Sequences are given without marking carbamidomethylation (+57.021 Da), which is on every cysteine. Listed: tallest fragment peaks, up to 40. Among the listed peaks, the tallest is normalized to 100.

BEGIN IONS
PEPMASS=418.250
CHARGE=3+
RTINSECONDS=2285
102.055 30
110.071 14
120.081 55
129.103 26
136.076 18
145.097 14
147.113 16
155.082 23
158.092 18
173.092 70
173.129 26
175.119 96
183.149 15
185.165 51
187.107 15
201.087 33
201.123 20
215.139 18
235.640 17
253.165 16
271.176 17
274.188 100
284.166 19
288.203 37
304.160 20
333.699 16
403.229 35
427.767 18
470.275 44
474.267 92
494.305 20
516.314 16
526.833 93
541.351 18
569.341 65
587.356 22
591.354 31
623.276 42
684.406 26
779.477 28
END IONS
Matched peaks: 175.119 [y1 +R], 274.188 [y2 +V], 403.229 [y3 +E], 474.267 [y4 +A], 587.356 [y5 +L], 684.406 [y6 +P], 526.833 [y9 2+ +IRV], 591.354 [y10 2+ +E], 201.087 [b2 +AE], 470.275 [b4 +IR], 235.640 [b4 2+], 569.341 [b5 +V], 333.699 [b6 2+ +P], 779.477 [b7 +L], 158.092 [y1-NH3], 173.092 [a2], 102.055 [imm. E]
First choice: AEIRVPLAEVR [secure]
Mods: none | Formula: C55H97N17O16 | Theoretical neutral mass: 1251.7299 Da | Backbone bonds with an ion: 9 of 10 | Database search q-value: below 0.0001 | From protein: Uncharacterized protein (FRAAL0955, Q0RS44) | Position in protein: 39-49 | Measured neutral mass: 1251.728 Da

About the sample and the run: Species: Frankia alni ACN14a. Conditions of this sample: strain: ACN14a. Proteins were cut into peptides with trypsin. Run on Q Exactive.